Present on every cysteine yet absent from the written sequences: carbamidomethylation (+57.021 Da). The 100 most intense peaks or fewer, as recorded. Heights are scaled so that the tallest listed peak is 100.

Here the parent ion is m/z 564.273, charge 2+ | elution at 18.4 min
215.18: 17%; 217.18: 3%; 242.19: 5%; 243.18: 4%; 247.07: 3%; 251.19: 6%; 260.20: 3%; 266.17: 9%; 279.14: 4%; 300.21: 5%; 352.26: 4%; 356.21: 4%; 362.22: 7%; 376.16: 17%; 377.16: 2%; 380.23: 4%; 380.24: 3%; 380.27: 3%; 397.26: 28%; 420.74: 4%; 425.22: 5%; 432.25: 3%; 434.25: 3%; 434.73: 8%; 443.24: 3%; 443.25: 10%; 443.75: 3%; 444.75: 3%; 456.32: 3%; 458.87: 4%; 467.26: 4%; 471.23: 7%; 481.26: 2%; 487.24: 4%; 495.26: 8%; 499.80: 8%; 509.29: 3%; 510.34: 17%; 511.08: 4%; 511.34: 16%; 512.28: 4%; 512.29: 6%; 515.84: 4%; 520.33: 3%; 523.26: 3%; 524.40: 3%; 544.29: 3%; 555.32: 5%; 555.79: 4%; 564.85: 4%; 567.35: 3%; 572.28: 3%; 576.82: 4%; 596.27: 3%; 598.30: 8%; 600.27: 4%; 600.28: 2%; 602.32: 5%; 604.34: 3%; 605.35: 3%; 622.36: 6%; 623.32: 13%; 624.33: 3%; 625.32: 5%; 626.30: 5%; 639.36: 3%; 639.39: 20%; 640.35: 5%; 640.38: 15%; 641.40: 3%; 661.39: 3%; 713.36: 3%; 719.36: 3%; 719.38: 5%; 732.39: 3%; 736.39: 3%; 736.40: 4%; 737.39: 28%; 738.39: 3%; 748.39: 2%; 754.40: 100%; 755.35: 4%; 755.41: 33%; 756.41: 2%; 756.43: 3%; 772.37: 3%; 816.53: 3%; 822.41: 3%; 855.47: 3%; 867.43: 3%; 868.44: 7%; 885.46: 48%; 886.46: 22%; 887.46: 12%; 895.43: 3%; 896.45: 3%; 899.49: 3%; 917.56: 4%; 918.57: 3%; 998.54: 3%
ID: ELMDEIHQL (very high, 99%)
PTMs: none
Elemental formula: C48H78N12O17S
Calculated monoisotopic mass: 1126.5329 Da
Explained intensity: 49%
Bond coverage: 7 of 8
Protein match: Hexokinase-1 (HXK1, P04806)
Taxon: Saccharomyces cerevisiae
Measured neutral mass: 1126.531 Da
Peptide ends: one end was not made by the enzyme
Matched peaks:
215.18	a(2)
242.19	y(2)-H2O
260.20	y(2)
356.21	b(3)-H2O
380.23	y(3)-NH3
397.26	y(3)
443.25	y(7)++
471.23	b(4)-H2O
499.80	y(8)++
510.34	y(4)
600.27	b(5)-H2O
622.36	y(5)-NH3
639.39	y(5)
640.35	y(5) isotope
713.36	b(6)-H2O
736.40	y(6)-H2O
737.39	y(6)-NH3
738.39	y(6)-NH3 isotope
754.40	y(6)
755.35	y(6) isotope
867.43	y(7)-H2O
885.46	y(7)
886.46	y(7) isotope
998.54	y(8)

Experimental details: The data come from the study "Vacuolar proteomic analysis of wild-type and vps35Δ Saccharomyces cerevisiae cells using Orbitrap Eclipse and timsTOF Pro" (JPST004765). Sample source (organism): Saccharomyces cerevisiae. The sample: strain: BY4741; material: isolated vacuoles; genotype: wild type; time: stationary phase. The enzyme used for digestion was trypsin. Fragments were measured at unit resolution, so match them within 0.5 m/z.